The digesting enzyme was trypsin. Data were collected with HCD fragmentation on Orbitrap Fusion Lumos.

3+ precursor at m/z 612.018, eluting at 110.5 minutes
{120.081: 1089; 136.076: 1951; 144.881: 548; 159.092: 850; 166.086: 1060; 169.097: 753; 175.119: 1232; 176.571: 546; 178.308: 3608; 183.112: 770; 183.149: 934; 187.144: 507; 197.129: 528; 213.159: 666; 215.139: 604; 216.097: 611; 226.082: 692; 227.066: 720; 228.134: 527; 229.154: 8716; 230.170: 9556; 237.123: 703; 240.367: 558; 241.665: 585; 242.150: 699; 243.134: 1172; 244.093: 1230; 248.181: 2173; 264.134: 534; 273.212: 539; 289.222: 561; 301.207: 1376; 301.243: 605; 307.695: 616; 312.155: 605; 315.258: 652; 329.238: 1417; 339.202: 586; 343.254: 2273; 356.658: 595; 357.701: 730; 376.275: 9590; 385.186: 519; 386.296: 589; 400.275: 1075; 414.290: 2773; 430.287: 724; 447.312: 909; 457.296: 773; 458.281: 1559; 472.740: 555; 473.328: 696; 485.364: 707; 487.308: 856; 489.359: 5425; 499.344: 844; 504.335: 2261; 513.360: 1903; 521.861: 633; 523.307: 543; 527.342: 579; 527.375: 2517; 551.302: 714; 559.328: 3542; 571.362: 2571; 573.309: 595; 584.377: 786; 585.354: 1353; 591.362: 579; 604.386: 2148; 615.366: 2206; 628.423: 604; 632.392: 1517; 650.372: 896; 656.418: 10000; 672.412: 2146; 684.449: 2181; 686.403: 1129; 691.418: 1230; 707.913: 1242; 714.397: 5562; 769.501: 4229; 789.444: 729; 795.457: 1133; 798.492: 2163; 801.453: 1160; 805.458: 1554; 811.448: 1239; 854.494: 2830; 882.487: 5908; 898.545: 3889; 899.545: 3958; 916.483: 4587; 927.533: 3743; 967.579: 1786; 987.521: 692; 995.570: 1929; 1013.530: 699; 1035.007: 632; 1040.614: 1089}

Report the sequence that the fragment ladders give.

Precursor record: m/z 612.018 | charge 3+ | neutral mass 1833.032 Da.

Series: y; read from: C-terminus; start: water plus a proton (19.018):
y1 376.275: +357.257 = K(+229.16)
y2 489.359: +113.084 = L/I
y3 604.386: +115.027 = D
y4 691.418: +87.032 = S
y5 805.458: +114.040 = N
Whole peptide (MH+) minus the last y ion: 1028.58 = a gap (residues unknown)

b ladder as read from the N-terminus, with a proton (1.007) as the base:
b1 301.207: +300.200 = A with the terminal +229.16
b2 414.290: +113.083 = L/I
b3 527.375: +113.085 = L/I
b4 656.418: +129.043 = E
b5 769.501: +113.083 = L/I
b6 898.545: +129.044 = E

The complement of y 805.458 lies 131.04 from b 898.545: M

The spectrum is assigned to [+229.1629]-ALLELEMNSDLK[+229.1629], calculated mass 1833.032 Da. Note that the steps do not separate L from I.

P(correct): 0.99
Ions assigned: 230.170 = cleaved tag, 273.212 = a1, 301.207 = b1, 376.275 = y1, 386.296 = a2, 414.290 = b2, 489.359 = y2, 527.375 = b3, 604.386 = y3, 628.423 = a4, 656.418 = b4, 691.418 = y4, 769.501 = b5, 805.458 = y5, 898.545 = b6, 899.545 = b6+i